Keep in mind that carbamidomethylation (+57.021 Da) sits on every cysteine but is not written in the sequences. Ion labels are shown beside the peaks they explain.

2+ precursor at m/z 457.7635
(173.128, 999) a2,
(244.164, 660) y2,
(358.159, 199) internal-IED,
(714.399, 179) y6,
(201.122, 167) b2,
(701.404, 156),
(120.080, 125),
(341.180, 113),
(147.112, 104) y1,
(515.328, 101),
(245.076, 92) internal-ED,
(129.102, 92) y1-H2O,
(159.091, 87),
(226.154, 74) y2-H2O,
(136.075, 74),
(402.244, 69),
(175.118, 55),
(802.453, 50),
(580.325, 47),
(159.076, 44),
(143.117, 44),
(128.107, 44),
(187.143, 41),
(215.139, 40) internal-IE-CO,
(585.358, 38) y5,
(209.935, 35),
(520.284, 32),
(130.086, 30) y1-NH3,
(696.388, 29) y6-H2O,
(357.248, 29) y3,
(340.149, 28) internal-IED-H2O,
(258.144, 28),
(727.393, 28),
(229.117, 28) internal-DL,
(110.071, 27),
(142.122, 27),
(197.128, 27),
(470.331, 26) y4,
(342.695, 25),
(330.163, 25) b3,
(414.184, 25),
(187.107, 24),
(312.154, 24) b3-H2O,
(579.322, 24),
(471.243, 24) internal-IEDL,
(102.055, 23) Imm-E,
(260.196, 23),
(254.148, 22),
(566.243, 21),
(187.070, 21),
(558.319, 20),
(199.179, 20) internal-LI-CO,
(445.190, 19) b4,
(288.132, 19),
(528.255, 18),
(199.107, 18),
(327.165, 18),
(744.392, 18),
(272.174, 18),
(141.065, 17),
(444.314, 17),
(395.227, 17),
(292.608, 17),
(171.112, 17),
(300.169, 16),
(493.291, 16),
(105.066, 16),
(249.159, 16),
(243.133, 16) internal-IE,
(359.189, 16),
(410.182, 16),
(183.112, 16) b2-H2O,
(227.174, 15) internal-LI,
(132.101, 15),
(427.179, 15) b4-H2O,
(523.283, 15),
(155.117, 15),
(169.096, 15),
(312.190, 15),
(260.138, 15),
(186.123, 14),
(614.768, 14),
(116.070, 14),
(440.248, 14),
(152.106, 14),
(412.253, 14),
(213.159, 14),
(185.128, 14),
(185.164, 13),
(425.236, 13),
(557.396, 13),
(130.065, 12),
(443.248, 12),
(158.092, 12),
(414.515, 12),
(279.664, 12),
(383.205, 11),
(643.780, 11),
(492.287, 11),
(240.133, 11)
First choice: SIEDLIPK
Reliability: 99%
Molecular formula: C41H71N9O14 | Theoretical neutral mass: 913.5120 Da | Mass error: +0.4 ppm | Share of listed intensity explained: 59% | Bond coverage: 6 of 7 | Observed mass: 913.512 Da

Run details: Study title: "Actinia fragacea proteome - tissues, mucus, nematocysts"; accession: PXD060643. This one is from Actinia fragacea. Proteins were digested with trypsin. Acquired on Q Exactive HF.